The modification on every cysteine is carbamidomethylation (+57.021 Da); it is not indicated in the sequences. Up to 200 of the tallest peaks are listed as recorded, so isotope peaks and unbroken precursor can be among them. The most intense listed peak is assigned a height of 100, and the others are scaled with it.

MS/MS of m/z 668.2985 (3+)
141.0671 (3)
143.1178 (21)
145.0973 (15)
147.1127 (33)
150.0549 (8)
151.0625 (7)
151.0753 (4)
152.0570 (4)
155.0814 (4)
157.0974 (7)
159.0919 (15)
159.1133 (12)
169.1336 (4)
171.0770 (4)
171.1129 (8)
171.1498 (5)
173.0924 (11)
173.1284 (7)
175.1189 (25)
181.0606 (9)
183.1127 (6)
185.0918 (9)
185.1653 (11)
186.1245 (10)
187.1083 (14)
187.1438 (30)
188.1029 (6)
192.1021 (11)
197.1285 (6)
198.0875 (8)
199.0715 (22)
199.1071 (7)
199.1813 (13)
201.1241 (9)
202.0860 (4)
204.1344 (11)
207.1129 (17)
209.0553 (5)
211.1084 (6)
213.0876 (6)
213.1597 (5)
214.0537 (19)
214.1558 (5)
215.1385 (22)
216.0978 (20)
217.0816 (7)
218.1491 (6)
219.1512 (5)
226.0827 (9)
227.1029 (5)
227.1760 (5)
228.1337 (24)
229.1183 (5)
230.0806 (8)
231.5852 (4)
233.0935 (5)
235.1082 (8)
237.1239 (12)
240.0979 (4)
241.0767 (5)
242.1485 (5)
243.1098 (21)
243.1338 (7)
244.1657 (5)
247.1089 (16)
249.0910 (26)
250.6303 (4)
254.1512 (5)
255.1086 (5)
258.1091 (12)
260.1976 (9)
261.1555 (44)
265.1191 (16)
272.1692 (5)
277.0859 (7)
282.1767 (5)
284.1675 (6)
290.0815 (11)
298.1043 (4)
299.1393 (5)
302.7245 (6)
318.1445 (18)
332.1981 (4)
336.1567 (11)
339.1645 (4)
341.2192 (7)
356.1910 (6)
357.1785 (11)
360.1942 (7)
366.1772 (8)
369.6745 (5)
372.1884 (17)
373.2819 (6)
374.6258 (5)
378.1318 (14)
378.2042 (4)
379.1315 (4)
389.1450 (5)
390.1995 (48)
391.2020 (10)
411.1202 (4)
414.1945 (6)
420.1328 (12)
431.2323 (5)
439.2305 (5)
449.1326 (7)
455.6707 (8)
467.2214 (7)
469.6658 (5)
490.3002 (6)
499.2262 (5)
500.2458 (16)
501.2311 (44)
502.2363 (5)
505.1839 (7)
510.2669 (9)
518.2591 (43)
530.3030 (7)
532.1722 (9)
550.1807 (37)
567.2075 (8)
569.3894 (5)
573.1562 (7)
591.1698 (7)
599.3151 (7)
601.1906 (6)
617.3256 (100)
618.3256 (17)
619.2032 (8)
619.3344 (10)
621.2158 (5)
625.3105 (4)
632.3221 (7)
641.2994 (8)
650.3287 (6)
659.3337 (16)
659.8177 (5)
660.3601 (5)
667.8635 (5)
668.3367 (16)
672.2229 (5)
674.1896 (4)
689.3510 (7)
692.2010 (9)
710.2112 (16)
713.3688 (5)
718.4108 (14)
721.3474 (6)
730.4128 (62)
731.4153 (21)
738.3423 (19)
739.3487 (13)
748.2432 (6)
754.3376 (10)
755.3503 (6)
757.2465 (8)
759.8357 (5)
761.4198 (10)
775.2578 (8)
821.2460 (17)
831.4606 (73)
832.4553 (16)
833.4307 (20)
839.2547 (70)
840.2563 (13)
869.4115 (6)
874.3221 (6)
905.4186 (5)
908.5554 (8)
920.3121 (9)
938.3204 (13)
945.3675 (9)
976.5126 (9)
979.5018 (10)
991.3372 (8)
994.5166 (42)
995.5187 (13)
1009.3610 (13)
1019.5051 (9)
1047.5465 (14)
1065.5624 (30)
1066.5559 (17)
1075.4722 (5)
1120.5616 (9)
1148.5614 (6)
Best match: TM(ox)EGDCEVAYTIVQEGGK (0.99)
Modifications: oxidation on M2; Chemical formula: C82H131N21O33S2; Intensity explained: 59%; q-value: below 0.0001; Source protein: Vitellogenin-4 (vit-4, P18947); Location: 177-194; Protein's organism: Caenorhabditis elegans; Precursor neutral mass: 2001.874 Da
Identified fragments: 143.12 is internal VA-CO, 147.11 is y(1), 171.11 is internal VA, 185.09 is b(2)-CH4SO, 185.17 is internal IV-CO, 186.12 is y(2)-H2O, 187.11 is y(2)-NH3, 187.14 is internal TI-CO, 197.13 is internal TI-H2O, 201.12 is internal EV-CO, 204.13 is y(2), 207.11 is internal AY-CO, 211.11 is internal EV-H2O, 213.16 is internal IV, 215.14 is internal TI, 228.13 is internal VQ, 229.12 is internal EV, 235.11 is internal AY, 237.12 is internal YT-CO, 240.10 is internal QE-H2O, 247.11 is internal YT-H2O, 249.09 is b(2), 250.63 is y(5)-H2O 2+, 258.11 is internal QE, 261.16 is y(3), 265.12 is internal YT, 277.09 is internal M(ox)E, 290.08 is internal CE, 318.14 is internal AYT-H2O, 336.16 is internal AYT, 339.16 is internal VQE-H2O, 341.22 is internal IVQ, 357.18 is internal VQE, 360.19 is internal YTI-H2O, 372.19 is y(4)-H2O, 378.13 is b(3), 378.20 is internal YTI, 379.13 is b(3) isotope, 390.20 is y(4), 391.20 is y(4) isotope, 449.13 is internal M(ox)EGD, 500.25 is y(5)-H2O, 501.23 is y(5)-NH3, 502.24 is y(5)-NH3 isotope, 518.26 is y(5), 532.17 is b(5)-H2O, 550.18 is b(5), 599.32 is y(6)-H2O, 617.33 is y(6), 618.33 is y(6) isotope, 619.33 is y(6) 2nd isotope, 692.20 is b(6)-H2O, 710.21 is b(6), 730.41 is y(7), 731.42 is y(7) isotope, 775.26 is b(7)-CH4SO, 821.25 is b(7)-H2O, 831.46 is y(8), 839.25 is b(7), 840.26 is b(7) isotope, 874.32 is b(8)-CH4SO, 920.31 is b(8)-H2O, 938.32 is b(8), 945.37 is b(9)-CH4SO, 976.51 is y(9)-H2O, 991.34 is b(9)-H2O, 994.52 is y(9), 995.52 is y(9) isotope, 1009.36 is b(9), 1047.55 is y(10)-H2O, 1065.56 is y(10)

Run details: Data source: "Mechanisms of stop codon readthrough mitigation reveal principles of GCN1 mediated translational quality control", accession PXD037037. The study's record names Caenorhabditis elegans and Homo sapiens. Digestion enzyme: trypsin. The peptide ions were fragmented by HCD; the mass spectrometer was Q Exactive HF.